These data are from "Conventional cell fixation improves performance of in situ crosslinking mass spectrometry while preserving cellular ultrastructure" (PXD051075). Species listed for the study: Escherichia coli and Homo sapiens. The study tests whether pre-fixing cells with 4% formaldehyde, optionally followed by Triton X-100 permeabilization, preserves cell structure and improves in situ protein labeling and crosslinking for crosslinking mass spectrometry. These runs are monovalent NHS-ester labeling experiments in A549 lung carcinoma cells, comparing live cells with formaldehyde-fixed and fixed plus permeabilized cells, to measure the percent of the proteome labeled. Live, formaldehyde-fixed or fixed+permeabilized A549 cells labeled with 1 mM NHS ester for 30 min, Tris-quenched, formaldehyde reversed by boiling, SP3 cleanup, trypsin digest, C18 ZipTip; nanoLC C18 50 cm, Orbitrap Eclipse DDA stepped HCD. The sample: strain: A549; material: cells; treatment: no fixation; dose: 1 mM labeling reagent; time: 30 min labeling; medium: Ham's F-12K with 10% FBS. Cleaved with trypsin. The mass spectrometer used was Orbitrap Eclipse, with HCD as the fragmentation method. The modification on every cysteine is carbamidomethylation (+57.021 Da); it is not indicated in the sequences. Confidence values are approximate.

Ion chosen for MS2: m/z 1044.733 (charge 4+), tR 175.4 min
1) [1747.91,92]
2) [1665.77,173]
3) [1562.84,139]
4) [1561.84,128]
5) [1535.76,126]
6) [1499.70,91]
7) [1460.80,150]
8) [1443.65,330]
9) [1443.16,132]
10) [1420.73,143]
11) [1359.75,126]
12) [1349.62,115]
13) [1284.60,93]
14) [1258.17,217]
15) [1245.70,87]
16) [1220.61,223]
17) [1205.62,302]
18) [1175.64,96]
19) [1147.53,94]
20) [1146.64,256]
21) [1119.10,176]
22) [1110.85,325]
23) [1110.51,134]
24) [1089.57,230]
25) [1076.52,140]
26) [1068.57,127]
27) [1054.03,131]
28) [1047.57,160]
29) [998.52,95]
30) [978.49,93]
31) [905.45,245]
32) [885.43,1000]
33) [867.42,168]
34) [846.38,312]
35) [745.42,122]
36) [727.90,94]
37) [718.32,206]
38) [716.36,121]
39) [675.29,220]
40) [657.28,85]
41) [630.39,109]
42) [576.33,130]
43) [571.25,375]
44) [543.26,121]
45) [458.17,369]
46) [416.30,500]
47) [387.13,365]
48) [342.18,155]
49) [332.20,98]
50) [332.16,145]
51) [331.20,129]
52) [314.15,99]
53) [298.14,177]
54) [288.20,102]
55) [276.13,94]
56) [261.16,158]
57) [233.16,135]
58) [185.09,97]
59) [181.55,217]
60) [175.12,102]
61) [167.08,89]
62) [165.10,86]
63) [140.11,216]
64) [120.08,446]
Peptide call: no reliable match